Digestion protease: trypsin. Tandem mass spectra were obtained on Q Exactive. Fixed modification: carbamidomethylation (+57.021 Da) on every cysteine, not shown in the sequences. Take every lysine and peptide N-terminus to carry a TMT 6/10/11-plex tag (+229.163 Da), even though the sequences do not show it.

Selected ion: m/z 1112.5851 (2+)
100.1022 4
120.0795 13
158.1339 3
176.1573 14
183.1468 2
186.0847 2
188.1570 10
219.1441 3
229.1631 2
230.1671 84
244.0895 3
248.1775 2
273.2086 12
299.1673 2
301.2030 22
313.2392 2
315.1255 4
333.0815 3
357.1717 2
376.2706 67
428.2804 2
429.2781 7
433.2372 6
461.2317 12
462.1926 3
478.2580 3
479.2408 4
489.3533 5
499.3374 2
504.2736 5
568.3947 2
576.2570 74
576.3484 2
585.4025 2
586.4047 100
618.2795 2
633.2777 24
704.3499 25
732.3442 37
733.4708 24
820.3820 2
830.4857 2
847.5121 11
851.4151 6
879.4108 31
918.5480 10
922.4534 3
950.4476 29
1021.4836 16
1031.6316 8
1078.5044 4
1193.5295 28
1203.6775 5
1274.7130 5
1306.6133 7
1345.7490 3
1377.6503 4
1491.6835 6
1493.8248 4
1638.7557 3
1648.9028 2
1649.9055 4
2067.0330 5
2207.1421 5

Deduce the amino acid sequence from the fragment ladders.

Since the precursor at m/z 1112.5851 has charge 2+, its neutral mass is 2223.156 Da.

The y-ion series, read from the C-terminus, with a start of 19.018 (water plus a proton):
y1 376.2706: +357.2528 = K(+229.16)
y2 489.3533: +113.0827 = L/I
y3 586.4047: +97.0514 = P
y4 733.4708: +147.0661 = F
y5 847.5121: +114.0413 = N
y6 918.5480: +71.0359 = A
y7 1031.6316: +113.0836 = L/I
y9 1203.6775: +172.0459 = a gap that fits D + G (order open)
y10 1274.7130: +71.0355 = A
y11 1345.7490: +71.0360 = A
y? 1648.9028: +303.1538 = a gap that fits F + R, or M(+15.99) + R (order open)
Going from the last y ion to the whole peptide (MH+): 575.26 = a gap that fits C(+57.02) + W, after taking off the terminal +229.16 (order open)

Beginning at a proton (1.007), read the b ions from the N-terminus:
b1 301.2030: +300.1957 = A with the terminal +229.16
b2 461.2317: +160.0287 = C(+57.02)
b3 576.2570: +115.0253 = D
b4 633.2777: +57.0207 = G
b5 732.3442: +99.0665 = V
b6 879.4108: +147.0666 = F
b7 950.4476: +71.0368 = A
b8 1021.4836: +71.0360 = A
b9 1078.5044: +57.0208 = G
b10 1193.5295: +115.0251 = D
b11 1306.6133: +113.0838 = L/I
b12 1377.6503: +71.0370 = A
b13 1491.6835: +114.0332 = N
b14 1638.7557: +147.0722 = F
Delta (MH+ - H2O - last b): 567.40 = an unresolved gap

With a calculated mass of 2223.176 Da, ACDGVFAAGDIANFPLK is the matched peptide. The ladders do not distinguish L from I.

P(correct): 0.99
Fragment annotation:
120.08	imm F
186.08	AN internal
230.17	cleaved tag
244.09	AGD internal
273.21	a1
299.17	IAN internal
301.20	b1
315.13	AAGD internal
333.08	CDG internal
357.17	AGDI internal
376.27	y1
433.24	a2
461.23	b2
489.35	y2
568.39	y3-H2O
576.26	b3
586.40	y3
633.28	b4
704.35	a5
732.34	b5
733.47	y4
830.49	y5-NH3
847.51	y5
851.42	a6
879.41	b6
918.55	y6
922.45	a7
950.45	b7
1021.48	b8
1031.63	y7
1078.50	b9
1193.53	b10
1203.68	y9
1274.71	y10
1306.61	b11
1345.75	y11
1377.65	b12
1491.68	b13
1638.76	b14
1648.90	y14